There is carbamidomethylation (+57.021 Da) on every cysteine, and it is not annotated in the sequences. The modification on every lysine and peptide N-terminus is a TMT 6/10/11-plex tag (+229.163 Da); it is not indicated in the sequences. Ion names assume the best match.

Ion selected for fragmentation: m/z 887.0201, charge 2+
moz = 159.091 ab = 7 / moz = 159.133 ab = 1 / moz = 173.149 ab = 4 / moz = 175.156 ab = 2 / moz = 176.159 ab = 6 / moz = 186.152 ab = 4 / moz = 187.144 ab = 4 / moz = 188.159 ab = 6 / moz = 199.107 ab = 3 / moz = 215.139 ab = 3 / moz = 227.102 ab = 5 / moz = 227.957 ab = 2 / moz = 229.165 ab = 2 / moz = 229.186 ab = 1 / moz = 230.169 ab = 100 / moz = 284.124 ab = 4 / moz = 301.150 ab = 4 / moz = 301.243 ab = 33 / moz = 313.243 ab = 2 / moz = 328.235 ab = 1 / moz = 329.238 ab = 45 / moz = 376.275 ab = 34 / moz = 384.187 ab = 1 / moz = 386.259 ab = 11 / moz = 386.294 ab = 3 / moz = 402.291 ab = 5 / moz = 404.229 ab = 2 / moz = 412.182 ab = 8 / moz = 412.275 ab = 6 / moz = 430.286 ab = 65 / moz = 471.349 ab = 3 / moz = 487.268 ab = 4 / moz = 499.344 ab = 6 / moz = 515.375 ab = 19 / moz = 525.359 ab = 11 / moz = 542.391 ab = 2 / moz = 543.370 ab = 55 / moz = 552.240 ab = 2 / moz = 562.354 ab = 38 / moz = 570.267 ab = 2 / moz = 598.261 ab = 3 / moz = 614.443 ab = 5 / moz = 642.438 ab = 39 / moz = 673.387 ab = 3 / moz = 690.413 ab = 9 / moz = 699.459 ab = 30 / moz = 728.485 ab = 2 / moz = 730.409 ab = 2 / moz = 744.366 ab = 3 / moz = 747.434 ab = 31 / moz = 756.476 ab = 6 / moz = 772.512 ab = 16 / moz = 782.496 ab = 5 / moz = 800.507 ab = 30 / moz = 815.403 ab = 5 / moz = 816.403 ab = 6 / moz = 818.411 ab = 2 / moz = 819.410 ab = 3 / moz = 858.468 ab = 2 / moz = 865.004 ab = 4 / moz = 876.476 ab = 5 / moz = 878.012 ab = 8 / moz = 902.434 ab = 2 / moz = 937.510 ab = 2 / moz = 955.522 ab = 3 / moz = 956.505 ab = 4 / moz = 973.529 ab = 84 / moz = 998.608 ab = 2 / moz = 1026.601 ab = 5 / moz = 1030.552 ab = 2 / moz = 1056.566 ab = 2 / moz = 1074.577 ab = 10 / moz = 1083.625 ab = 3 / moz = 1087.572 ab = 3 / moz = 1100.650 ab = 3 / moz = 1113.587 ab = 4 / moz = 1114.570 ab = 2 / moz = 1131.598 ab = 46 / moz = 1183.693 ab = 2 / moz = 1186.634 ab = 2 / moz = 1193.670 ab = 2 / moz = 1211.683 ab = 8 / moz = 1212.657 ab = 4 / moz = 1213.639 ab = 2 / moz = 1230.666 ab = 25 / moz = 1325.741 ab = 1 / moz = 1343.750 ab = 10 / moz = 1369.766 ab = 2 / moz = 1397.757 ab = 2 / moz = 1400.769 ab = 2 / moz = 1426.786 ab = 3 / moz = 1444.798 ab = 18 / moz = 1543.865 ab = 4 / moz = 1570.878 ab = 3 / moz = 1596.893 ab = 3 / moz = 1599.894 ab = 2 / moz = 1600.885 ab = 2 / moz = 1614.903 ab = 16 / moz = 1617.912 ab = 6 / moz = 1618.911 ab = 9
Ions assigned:
159.091: imm. W
187.144: int. TI-CO
199.107: int. TP
215.139: int. TI
227.102: int. PE
230.169: intact tag
284.124: int. PEG
301.243: a1
329.238: b1
376.275: y1
402.291: a2
412.182: int. PEGQ
412.275: b2-H2O
430.286: b2
487.268: y6²⁺
515.375: a3
525.359: b3-H2O
543.370: b3
562.354: y2
598.261: int. PEGQW
614.443: a4
642.438: b4
673.387: y3-NH3
690.413: y3
699.459: b5
730.409: y4-NH3
747.434: y4
772.512: a6
782.496: b6-H2O
800.507: b6
858.468: y5-H2O
876.476: y5
878.012: p-H2O²⁺
955.522: y6-H2O
956.505: y6-NH3
973.529: y6
998.608: a8
1026.601: b8
1056.566: y7-H2O
1074.577: y7
1083.625: b9
1113.587: y8-H2O
1114.570: y8-NH3
1131.598: y8
1183.693: a10
1193.670: b10-H2O
1211.683: b10
1212.657: y9-H2O
1213.639: y9-NH3
1230.666: y9
1325.741: y10-H2O
1343.750: y10
1369.766: a11
1397.757: b11
1426.786: y11-H2O
1444.798: y11
Shortlist:
1. VTIVGTPEGQWK	near certain, 99%
Mods: only the fixed ones
Formula: C76[13C]8H135N17[15N]2O22
Intensity explained: 85%
Bond coverage: 11 of 11
Order not shown by the fragments: none

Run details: Species of origin: Drosophila melanogaster. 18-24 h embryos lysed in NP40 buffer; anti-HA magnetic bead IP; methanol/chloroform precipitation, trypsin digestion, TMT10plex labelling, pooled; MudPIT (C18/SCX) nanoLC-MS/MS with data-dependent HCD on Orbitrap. Sample details: material: embryos; time: 18-24 h after egg laying; extract: anti-HA immunoprecipitation; mixed conditions: BRWD3-HA IP and Oregon-R control IP, 3 replicates each. Enzyme used for proteolysis: trypsin. Which instrument and fragmentation? Orbitrap Fusion and HCD.